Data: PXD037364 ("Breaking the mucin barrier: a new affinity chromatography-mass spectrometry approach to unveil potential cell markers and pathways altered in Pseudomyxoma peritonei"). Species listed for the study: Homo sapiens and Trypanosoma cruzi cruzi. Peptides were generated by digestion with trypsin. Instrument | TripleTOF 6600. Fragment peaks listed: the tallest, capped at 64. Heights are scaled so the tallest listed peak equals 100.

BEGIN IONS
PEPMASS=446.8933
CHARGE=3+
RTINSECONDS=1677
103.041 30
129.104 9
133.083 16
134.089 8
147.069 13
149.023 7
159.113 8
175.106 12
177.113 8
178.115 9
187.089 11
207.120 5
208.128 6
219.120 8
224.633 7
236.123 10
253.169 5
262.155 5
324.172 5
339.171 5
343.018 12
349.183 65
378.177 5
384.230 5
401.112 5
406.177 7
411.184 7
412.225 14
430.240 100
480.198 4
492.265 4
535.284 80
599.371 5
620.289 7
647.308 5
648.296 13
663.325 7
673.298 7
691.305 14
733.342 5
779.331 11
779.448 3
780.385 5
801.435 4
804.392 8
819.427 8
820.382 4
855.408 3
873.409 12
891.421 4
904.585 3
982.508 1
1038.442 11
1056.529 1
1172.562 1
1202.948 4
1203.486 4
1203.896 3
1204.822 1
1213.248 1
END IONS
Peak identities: 262.155 = y2; 349.183 = y3; 224.633 = y4 2+; 535.284 = y5; 819.427 = y9; 982.508 = y10; 691.305 = b8; 804.392 = b9; 891.421 = b10; 430.240 = y4-H2O; 801.435 = y9-H2O; 339.171 = b4-H2O; 673.298 = b8-H2O; 873.409 = b10-H2O
Candidate: APSTYGGGLSVSSR, confident
Calculated mass: 1337.6575 Da; Share of listed intensity explained: 49%; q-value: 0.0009; Stretches of unproven order: A1-T4, S13-R14